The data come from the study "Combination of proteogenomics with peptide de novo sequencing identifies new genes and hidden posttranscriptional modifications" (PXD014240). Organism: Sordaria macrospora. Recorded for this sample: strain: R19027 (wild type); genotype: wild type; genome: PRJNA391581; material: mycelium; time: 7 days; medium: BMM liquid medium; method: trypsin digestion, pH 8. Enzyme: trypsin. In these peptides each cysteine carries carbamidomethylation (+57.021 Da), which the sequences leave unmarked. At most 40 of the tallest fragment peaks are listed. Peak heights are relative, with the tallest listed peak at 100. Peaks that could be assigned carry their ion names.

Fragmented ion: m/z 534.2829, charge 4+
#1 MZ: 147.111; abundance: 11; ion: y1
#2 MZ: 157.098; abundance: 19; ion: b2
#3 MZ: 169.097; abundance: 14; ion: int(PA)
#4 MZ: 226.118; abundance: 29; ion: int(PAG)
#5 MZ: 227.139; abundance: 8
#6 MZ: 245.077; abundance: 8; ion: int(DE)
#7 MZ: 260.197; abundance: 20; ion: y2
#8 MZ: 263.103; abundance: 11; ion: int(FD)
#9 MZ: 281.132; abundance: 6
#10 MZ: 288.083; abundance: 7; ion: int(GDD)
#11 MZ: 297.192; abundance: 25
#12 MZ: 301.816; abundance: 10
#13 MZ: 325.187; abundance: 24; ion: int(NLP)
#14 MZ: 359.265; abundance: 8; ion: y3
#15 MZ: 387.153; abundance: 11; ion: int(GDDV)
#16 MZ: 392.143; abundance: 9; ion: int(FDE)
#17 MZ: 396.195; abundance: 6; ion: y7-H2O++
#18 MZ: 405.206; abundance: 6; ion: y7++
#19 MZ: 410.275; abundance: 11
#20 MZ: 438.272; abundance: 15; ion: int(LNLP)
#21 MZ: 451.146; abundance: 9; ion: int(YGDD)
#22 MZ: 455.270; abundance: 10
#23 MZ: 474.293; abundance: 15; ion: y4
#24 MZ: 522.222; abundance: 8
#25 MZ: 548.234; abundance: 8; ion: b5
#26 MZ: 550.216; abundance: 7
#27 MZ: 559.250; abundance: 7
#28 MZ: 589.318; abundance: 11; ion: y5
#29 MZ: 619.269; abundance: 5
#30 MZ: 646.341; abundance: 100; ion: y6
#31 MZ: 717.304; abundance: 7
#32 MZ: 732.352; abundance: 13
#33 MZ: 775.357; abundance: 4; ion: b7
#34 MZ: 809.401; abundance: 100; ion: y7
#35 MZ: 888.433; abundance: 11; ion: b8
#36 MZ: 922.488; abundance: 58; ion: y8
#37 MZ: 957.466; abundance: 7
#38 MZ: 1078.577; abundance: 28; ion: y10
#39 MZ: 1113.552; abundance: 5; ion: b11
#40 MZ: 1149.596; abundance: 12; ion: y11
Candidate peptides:
* GVFDELNLPAGVLYGDDVLK (prob. 0.99)
PTMs: none
Calculated monoisotopic mass: 2133.0994 Da
Precursor mass error: +1.5 ppm
Bonds covered: 15 of 19
Protein's organism: Sordaria macrospora